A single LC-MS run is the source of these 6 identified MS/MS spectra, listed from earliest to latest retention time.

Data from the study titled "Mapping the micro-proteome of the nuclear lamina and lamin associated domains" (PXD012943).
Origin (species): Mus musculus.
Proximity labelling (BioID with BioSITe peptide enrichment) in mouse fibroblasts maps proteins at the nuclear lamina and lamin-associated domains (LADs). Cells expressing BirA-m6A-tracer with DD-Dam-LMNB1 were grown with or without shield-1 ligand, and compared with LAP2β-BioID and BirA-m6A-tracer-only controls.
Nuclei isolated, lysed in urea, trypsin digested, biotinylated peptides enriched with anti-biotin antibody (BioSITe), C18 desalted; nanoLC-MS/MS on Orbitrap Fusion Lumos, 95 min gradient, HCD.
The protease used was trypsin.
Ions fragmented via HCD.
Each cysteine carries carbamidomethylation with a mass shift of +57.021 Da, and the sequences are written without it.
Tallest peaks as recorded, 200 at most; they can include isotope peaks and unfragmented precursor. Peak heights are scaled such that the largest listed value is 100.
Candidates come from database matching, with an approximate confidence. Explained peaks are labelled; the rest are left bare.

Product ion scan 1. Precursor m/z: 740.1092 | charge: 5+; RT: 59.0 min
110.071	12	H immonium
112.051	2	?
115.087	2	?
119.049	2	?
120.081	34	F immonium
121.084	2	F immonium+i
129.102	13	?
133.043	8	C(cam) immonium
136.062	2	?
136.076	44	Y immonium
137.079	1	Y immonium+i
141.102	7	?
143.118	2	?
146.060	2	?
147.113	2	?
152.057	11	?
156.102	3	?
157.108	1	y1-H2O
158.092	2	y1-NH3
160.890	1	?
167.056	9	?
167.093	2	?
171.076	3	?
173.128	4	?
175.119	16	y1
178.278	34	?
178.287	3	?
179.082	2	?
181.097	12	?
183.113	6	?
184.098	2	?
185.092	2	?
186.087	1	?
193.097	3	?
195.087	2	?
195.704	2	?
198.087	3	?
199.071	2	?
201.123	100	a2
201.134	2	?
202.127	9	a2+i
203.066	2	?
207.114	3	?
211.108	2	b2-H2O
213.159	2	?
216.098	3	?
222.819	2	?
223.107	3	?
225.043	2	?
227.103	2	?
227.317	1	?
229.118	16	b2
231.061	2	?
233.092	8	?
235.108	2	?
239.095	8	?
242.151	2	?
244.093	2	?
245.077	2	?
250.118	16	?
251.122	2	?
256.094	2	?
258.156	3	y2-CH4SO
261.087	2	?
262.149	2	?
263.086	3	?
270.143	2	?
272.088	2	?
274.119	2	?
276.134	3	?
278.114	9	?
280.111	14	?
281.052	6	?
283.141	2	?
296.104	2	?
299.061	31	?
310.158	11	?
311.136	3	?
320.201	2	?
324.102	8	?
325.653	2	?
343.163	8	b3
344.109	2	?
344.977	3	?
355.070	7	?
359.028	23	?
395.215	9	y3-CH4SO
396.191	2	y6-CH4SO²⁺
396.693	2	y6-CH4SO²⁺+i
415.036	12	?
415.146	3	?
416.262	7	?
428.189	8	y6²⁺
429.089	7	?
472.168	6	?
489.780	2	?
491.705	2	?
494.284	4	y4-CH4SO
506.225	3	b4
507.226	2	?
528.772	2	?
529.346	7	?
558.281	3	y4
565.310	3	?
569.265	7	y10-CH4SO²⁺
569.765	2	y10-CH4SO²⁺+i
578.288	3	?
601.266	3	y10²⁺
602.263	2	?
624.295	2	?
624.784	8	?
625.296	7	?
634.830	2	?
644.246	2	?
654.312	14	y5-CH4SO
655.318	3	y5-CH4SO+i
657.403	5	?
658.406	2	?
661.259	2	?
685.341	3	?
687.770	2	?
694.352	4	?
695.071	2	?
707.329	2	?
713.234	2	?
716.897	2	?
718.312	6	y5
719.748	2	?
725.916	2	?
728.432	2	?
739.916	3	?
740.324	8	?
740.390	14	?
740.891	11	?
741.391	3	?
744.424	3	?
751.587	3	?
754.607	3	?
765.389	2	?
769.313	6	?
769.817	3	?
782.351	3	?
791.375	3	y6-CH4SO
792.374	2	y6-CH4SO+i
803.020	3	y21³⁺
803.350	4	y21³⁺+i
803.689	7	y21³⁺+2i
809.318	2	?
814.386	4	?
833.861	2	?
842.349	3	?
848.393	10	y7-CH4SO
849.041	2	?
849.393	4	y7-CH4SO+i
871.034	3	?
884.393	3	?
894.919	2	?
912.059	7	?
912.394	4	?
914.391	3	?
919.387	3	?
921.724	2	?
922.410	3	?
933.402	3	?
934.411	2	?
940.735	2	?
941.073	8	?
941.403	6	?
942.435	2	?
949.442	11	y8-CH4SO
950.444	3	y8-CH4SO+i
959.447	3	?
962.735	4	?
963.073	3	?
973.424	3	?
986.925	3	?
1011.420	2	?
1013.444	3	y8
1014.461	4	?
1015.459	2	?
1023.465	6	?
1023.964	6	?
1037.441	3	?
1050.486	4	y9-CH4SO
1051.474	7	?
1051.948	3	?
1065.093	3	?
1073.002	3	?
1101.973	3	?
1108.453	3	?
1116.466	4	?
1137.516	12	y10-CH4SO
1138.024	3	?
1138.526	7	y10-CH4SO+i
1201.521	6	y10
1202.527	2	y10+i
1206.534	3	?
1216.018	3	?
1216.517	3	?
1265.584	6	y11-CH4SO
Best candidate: DLNYCFSGMSDHRYGDGGSTFQSTTGHCVHM[Oxidation]R
Confidence in the match: 90%
Elemental formula: C152H222N48O53S4
Mass error: +1.7 ppm
Backbone bonds with an ion: 10 of 31
Taxon: Mus musculus
Probably mixed in: GRQSQQEVEEEEREEEEEAQIIQR (4+), giving y3 = 416.262, y4 = 529.346, y5 = 657.403, b6 = 685.341, b7 = 814.386

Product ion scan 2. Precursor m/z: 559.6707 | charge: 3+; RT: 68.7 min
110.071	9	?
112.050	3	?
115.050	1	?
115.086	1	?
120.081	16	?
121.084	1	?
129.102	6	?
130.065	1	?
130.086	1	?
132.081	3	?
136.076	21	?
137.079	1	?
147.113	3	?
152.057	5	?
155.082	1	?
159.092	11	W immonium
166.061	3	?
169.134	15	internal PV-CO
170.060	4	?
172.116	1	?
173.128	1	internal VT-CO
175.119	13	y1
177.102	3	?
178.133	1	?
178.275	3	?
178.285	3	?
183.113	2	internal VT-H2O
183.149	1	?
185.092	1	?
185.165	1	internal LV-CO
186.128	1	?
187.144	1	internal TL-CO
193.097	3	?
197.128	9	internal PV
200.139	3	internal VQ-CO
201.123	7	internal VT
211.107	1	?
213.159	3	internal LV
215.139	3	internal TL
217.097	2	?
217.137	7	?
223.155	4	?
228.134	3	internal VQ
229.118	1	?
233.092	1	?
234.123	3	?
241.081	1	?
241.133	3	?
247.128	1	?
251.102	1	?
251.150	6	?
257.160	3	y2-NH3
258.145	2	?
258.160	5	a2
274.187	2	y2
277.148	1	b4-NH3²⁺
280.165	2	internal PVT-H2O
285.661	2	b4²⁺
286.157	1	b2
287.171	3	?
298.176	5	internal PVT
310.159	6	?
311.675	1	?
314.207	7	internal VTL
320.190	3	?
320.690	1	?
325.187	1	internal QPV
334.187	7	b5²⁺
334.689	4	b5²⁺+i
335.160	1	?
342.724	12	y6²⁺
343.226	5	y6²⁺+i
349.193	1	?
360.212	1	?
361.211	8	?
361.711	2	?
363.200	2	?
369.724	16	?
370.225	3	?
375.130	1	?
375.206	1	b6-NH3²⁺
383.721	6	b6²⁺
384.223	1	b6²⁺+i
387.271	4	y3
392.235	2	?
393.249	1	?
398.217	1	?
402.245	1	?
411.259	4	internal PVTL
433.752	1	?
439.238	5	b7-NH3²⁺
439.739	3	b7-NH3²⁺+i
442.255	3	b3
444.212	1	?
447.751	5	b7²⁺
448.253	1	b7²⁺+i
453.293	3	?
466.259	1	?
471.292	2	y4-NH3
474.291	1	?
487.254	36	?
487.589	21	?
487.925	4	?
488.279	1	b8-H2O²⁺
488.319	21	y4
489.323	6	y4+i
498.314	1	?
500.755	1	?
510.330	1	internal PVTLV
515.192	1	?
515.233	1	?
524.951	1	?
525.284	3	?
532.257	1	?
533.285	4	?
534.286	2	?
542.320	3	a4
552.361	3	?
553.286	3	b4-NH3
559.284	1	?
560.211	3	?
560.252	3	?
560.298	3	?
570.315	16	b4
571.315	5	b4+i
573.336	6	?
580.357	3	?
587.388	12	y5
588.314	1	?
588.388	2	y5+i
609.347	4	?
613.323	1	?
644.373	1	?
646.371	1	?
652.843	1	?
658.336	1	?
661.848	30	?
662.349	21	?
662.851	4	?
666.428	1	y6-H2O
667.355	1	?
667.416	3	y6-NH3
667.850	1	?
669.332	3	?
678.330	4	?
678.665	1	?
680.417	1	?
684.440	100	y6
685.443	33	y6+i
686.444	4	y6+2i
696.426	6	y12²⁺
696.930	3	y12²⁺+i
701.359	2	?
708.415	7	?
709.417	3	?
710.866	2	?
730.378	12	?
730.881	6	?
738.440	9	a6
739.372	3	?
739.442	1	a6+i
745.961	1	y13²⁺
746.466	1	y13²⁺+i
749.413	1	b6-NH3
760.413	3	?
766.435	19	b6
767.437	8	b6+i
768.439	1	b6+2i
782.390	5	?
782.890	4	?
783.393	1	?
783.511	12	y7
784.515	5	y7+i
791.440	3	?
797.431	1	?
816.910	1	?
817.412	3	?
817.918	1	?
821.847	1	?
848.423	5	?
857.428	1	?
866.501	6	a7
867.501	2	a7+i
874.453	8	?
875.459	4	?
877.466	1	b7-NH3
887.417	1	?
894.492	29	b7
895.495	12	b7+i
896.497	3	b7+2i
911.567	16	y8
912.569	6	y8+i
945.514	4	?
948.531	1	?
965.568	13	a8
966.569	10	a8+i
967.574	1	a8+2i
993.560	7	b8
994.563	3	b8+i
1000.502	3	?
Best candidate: WVRQPVQVPVTLVR
Confidence in the match: 99%
Elemental formula: C78H129N23O18
Mass error: +1.0 ppm
Backbone bonds with an ion: 13 of 13
Taxon: Mus musculus

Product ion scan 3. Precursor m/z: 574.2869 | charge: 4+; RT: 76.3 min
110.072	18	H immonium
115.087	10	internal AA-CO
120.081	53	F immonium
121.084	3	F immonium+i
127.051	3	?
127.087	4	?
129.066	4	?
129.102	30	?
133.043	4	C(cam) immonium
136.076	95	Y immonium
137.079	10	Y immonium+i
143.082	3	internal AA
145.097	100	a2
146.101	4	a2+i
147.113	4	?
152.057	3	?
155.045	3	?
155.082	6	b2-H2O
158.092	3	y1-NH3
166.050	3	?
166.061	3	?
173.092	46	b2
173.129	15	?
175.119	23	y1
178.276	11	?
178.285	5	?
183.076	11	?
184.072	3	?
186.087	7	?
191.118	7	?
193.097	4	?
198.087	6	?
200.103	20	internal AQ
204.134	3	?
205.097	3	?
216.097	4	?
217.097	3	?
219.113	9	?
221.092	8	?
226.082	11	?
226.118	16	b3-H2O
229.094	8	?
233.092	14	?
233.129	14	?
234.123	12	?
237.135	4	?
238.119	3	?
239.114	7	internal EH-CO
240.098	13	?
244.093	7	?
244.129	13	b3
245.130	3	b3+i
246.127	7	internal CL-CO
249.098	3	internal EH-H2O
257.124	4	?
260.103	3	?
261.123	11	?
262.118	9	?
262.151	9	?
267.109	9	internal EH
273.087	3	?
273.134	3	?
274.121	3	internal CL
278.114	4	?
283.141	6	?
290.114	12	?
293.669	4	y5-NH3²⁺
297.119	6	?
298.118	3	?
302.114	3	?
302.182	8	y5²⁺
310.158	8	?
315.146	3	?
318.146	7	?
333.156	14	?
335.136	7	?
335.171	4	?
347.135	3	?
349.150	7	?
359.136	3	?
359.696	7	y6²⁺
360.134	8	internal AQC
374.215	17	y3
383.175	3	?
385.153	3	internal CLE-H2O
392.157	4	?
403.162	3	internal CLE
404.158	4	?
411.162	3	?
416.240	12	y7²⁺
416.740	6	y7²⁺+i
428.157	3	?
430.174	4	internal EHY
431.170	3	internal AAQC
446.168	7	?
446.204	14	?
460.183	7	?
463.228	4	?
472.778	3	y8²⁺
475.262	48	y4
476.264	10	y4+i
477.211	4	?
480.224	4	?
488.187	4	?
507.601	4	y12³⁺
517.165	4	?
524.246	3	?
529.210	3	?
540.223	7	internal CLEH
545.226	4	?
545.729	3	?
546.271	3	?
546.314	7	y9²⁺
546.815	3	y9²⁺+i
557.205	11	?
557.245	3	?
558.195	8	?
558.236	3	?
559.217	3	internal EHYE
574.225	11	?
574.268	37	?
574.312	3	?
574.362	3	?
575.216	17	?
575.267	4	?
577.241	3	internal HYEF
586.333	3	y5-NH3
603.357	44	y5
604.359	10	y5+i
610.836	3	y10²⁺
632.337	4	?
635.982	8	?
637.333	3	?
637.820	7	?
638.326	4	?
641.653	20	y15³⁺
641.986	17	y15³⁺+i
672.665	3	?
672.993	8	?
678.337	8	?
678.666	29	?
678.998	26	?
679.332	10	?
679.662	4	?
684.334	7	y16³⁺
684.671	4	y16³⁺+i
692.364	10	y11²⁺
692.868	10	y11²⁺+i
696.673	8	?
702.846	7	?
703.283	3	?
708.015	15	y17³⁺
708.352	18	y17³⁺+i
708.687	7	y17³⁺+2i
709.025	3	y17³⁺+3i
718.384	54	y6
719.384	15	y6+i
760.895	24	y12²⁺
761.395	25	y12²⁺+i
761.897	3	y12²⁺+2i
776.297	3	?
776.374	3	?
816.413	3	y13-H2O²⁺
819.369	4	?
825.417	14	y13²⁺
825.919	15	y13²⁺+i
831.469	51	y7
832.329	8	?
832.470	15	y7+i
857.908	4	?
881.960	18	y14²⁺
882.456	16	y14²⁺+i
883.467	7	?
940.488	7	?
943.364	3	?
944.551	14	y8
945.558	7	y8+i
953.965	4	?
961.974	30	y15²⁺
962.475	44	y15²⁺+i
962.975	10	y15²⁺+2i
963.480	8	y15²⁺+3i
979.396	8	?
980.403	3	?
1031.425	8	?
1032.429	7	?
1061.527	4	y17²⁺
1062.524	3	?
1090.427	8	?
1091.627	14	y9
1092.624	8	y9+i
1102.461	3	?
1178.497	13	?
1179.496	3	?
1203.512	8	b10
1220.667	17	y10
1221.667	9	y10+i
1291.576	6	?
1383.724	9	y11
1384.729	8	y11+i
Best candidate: TAAQCLEHYEFLLDKTAQR
Confidence in the match: 99%
Elemental formula: C100H156N28O32S
Mass error: +1.0 ppm
Backbone bonds with an ion: 16 of 18

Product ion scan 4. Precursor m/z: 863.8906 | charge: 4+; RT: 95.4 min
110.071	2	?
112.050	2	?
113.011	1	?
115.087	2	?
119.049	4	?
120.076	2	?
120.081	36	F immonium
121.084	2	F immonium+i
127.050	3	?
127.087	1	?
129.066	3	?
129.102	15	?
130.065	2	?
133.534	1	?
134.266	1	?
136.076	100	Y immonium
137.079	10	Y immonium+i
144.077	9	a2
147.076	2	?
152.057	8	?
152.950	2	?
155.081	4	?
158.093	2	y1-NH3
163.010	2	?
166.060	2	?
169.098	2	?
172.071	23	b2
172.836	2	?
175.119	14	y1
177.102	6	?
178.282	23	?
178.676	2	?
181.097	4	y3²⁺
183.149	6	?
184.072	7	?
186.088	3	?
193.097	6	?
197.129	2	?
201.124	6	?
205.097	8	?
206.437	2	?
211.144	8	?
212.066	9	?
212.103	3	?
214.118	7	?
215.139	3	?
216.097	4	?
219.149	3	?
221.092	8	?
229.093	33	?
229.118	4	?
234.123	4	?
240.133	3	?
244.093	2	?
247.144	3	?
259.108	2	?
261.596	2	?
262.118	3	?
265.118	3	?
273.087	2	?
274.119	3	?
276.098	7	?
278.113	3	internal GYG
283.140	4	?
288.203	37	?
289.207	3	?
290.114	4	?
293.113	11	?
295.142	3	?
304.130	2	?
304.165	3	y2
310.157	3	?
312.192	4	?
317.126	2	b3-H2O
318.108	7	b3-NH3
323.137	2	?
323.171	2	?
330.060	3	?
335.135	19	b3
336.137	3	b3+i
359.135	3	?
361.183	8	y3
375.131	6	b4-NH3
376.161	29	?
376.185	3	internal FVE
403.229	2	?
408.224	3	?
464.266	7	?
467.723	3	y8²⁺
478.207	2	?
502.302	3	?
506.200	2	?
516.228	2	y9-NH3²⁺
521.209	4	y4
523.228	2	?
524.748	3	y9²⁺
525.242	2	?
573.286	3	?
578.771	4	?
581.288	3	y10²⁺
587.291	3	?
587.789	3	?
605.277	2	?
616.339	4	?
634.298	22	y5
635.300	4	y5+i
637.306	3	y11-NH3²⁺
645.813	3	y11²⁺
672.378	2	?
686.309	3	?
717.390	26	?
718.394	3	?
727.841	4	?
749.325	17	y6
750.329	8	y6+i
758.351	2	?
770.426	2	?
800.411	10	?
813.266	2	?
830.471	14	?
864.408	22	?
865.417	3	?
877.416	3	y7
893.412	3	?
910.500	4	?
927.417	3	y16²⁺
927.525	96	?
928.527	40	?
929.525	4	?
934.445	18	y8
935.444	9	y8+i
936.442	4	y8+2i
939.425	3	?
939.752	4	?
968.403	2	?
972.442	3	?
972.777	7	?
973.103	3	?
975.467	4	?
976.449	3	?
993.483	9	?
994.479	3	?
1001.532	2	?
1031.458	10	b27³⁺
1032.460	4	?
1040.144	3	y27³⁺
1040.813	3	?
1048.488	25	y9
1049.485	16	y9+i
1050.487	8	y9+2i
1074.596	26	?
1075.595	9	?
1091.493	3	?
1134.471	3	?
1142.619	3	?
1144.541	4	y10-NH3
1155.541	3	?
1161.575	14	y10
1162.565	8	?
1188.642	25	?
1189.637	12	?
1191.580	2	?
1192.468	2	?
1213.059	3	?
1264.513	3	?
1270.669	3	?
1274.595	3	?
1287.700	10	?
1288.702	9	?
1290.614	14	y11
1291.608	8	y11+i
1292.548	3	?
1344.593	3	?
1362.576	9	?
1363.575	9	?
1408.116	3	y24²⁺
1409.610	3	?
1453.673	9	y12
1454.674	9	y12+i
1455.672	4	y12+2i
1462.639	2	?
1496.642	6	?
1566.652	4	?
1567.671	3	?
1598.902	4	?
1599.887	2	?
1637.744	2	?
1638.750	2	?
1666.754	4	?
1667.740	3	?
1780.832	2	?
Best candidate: NGYGFVEFDDLRDADDAVYELNGKDLCGER
Confidence in the match: 90%
Elemental formula: C148H218N40O54S
Mass error: +2.0 ppm
Backbone bonds with an ion: 16 of 29
Taxon: Mus musculus

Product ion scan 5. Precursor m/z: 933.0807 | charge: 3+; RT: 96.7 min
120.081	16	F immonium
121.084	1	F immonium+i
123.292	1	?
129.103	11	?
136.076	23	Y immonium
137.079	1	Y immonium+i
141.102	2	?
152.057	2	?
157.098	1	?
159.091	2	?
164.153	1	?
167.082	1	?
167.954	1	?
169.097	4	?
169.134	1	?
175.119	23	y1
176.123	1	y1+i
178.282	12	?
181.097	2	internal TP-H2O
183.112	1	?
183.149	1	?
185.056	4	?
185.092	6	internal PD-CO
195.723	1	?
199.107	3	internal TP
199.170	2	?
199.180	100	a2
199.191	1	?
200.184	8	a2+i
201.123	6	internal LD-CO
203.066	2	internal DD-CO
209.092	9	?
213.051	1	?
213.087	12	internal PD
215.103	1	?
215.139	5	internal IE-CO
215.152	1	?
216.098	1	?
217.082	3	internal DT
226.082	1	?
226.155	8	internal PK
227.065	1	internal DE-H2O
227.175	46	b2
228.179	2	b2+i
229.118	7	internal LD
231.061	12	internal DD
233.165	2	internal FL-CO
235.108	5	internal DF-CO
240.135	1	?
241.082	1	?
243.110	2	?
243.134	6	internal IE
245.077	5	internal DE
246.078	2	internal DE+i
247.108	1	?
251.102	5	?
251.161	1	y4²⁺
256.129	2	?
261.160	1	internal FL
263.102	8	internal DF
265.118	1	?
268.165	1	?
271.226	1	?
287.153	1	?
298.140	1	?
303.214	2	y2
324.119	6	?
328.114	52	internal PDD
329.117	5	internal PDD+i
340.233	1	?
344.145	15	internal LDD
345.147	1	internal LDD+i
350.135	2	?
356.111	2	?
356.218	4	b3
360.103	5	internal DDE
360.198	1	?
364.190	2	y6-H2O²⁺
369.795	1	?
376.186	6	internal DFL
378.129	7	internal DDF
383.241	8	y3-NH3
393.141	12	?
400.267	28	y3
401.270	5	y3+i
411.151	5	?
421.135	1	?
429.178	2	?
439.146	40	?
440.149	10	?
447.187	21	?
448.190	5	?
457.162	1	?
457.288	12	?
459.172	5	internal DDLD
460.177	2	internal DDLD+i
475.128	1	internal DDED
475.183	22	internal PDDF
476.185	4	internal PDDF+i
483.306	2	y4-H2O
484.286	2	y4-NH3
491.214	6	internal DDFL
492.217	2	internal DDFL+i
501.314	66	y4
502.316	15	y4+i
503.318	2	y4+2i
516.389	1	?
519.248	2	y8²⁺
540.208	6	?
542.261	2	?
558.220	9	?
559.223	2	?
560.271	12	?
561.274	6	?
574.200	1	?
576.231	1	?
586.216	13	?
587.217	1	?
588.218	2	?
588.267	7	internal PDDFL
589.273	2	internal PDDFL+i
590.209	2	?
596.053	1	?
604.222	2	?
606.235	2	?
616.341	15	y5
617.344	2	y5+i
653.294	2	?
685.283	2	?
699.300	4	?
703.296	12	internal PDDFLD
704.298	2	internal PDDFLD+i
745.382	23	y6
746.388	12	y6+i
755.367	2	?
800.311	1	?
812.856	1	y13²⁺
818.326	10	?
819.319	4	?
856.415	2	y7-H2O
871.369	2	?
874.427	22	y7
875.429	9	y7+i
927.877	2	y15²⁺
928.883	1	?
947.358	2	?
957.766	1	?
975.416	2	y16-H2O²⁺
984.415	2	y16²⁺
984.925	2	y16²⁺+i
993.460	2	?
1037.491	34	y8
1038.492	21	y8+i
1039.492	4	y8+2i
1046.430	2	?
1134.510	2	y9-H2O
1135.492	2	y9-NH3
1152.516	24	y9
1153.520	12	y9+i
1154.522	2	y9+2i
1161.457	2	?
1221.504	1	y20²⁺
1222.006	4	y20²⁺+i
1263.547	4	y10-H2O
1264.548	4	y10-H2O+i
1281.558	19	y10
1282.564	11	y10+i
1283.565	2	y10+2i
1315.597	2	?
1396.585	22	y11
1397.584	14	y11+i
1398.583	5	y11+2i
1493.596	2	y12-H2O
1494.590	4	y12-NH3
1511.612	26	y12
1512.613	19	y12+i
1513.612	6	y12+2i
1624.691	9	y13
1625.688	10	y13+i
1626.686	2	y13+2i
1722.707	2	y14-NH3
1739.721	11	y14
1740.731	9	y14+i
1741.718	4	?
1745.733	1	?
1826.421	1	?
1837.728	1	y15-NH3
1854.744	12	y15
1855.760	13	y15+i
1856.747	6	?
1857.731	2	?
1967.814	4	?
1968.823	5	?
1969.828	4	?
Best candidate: IIEPDDFLDDLDDEDYEEDTPKR
Confidence in the match: 99%
Elemental formula: C120H177N27O50
Mass error: +2.3 ppm
Backbone bonds with an ion: 18 of 22
Taxon: Mus musculus

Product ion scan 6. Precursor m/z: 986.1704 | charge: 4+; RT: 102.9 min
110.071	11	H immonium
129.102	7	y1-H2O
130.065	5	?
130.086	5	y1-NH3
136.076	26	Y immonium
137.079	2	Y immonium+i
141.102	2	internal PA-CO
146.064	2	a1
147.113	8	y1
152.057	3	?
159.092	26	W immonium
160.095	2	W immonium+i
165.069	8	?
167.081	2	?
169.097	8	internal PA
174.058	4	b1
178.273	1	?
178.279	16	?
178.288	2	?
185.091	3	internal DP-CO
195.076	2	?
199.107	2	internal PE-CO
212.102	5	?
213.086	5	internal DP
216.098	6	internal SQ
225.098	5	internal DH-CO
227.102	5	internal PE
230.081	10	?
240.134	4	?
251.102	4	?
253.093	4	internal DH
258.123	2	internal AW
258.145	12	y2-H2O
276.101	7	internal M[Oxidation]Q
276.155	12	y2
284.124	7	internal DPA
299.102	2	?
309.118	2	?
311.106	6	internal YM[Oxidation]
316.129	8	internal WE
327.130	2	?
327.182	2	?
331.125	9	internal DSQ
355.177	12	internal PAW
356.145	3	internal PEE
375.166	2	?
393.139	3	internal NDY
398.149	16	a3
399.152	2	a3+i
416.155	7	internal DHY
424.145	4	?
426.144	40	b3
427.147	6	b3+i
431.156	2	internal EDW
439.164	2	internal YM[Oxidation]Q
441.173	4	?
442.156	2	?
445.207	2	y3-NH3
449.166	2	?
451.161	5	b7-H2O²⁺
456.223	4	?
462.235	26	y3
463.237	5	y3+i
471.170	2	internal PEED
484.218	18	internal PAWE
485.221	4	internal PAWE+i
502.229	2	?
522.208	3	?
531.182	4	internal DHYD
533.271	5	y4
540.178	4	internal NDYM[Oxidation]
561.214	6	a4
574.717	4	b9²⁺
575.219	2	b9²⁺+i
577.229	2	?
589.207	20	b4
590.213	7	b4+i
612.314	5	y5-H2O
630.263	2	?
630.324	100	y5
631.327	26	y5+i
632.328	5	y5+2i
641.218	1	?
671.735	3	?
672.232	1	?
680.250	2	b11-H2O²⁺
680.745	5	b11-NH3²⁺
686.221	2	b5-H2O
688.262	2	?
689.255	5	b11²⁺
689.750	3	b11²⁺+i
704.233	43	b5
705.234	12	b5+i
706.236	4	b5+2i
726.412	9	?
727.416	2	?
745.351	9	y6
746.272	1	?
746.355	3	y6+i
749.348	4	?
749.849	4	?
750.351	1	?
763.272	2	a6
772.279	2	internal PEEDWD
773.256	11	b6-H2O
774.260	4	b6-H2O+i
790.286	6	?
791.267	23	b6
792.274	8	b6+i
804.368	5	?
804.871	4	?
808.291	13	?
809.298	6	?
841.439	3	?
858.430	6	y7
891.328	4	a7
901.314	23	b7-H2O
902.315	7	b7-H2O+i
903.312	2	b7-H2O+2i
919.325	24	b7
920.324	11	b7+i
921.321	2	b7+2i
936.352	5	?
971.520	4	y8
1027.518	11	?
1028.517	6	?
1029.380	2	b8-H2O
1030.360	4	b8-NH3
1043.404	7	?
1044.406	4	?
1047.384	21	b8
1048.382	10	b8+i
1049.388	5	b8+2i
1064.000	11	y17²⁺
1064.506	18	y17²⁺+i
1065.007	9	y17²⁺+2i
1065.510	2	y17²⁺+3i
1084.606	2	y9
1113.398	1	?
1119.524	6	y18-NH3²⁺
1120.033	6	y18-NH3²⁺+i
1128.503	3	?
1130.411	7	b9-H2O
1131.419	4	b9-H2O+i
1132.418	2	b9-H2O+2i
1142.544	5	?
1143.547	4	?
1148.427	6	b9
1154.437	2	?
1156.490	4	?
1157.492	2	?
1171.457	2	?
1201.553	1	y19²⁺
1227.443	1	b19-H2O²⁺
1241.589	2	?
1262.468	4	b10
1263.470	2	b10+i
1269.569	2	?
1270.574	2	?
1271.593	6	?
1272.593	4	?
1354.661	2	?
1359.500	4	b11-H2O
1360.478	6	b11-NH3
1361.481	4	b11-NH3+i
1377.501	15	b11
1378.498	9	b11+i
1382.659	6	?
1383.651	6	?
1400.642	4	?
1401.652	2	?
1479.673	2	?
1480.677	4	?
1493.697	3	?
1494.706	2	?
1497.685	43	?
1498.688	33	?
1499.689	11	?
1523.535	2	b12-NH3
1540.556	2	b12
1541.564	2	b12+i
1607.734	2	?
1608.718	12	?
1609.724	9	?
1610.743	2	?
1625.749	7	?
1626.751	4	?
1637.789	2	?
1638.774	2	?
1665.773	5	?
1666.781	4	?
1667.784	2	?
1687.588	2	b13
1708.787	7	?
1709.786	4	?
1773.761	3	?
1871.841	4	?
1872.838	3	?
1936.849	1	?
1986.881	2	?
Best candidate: [Acetyl]-MDHYDSQQTNDYM[Oxidation]QPEEDWDRDLLLDPAWEK
Confidence in the match: 99%
Elemental formula: C170H241N43O62S2
Mass error: +1.4 ppm
Backbone bonds with an ion: 22 of 30
Taxon: Mus musculus